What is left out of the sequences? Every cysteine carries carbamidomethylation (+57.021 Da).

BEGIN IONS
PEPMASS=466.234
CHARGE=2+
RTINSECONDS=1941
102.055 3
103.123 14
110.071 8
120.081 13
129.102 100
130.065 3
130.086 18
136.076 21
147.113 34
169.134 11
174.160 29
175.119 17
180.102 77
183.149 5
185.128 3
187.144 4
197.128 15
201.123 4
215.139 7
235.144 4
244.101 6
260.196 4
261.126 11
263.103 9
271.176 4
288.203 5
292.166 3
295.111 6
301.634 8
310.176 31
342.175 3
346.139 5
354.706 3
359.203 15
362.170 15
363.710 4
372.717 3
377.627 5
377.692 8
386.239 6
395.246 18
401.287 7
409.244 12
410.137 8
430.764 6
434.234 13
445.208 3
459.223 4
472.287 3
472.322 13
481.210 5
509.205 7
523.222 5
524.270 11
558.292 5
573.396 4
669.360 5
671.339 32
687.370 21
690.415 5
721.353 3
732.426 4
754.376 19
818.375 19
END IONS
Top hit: LM[Oxidation]FDVYK (firm, 99%)
Modifications: oxidation on M2
Chemical formula: C44H66N8O12S
Theoretical neutral mass: 930.4521 Da
Measured neutral mass: 930.453 Da
Fragment matches:
  120.081 imm. F
  129.102 y1-H2O
  130.086 y1-NH3
  136.076 imm. Y
  147.113 y1
  197.128 b2-CH4SO
  261.126 b2
  292.166 y2-H2O
  310.176 y2
  362.170 internal-FDV
  409.244 y3
  410.137 internal-M[Oxidation]FD
  434.234 precursor-CH4SO^2+
  459.223 b4-CH4SO
  509.205 internal-M[Oxidation]FDV
  523.222 b4
  524.270 y4
  558.292 b5-CH4SO
  671.339 y5
  721.353 b6-CH4SO
  754.376 y6-CH4SO
  818.375 y6

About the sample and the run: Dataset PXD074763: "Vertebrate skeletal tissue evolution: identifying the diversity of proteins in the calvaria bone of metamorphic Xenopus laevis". Sample source (organism): Xenopus laevis. Experimental condition: material: calvaria bone (frontoparietal); time: stage NF60 (metamorphic tadpole). The sample was digested using trypsin. MS2 spectra: HCD, acquired on Q Exactive HF-X.